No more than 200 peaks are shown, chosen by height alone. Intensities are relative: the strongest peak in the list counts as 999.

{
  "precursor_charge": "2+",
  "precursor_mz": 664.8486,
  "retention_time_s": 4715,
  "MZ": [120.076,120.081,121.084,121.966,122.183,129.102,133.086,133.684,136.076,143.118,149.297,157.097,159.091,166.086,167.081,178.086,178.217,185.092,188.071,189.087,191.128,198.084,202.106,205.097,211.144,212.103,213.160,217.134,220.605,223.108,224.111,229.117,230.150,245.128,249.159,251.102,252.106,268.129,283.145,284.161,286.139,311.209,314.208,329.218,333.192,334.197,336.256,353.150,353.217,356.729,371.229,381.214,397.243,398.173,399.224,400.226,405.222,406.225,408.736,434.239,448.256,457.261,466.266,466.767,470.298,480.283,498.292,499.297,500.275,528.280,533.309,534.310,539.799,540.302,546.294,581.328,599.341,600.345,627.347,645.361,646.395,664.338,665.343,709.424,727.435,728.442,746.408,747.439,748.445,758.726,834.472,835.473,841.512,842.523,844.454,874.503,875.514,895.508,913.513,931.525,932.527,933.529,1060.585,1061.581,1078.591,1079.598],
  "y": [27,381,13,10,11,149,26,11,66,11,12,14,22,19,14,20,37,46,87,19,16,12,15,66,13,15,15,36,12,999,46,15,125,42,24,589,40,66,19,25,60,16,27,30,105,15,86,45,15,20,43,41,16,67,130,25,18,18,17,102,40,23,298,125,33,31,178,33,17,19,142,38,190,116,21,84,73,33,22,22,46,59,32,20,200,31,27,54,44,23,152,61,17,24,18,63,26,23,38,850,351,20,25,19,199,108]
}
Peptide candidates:
1) SYFPSTIVTKW (almost certain)
Modified residues: none | Chemical formula: C65H93N13O17 | Error: +1.1 ppm | Explained intensity: 79% | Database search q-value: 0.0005 | Observed mass: 1327.683 Da | Order taken from the database: S1-Y2
Ions assigned: 120.081 imm. F, 121.084 imm. F iso1, 136.076 imm. Y, 157.097 internal-PS-CO, 159.091 imm. W, 167.081 internal-PS-H2O, 185.092 internal-PS, 189.087 internal-ST, 205.097 y1, 213.160 internal-IV, 217.134 internal-FP-CO, 223.108 a2, 224.111 a2 iso1, 230.150 internal-TK, 245.128 internal-FP, 251.102 b2, 252.106 b2 iso1, 268.129 internal-PST-H2O, 286.139 internal-PST, 311.209 internal-VTK-H2O, 314.208 internal-TIV, 329.218 internal-VTK, 333.192 y2, 334.197 y2 iso1, 398.173 b3, 399.224 internal-PSTI, 400.226 internal-PSTI iso1, 408.736 y7-H2O²⁺, 434.239 y3, 457.261 y8-H2O²⁺, 466.266 y8²⁺, 466.767 y8²⁺ iso1, 498.292 internal-PSTIV, 499.297 internal-PSTIV iso1, 533.309 y4, 534.310 y4 iso1, 539.799 y9²⁺, 540.302 y9²⁺ iso1, 599.341 internal-PSTIVT, 600.345 internal-PSTIVT iso1, 646.395 y5, 747.439 y6, 748.445 y6 iso1, 834.472 y7, 835.473 y7 iso1, 913.513 y8-H2O, 931.525 y8, 932.527 y8 iso1, 933.529 y8 iso2, 1060.585 y9-H2O, 1061.581 y9-H2O iso1, 1078.591 y9, 1079.598 y9 iso1

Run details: Organism: Homo sapiens. Recorded for this sample: extract: HLA-I bound peptides (immunoprecipitation). Enzyme: none (no digestion step). Mass spectrometer Orbitrap Fusion Lumos, fragmentation HCD.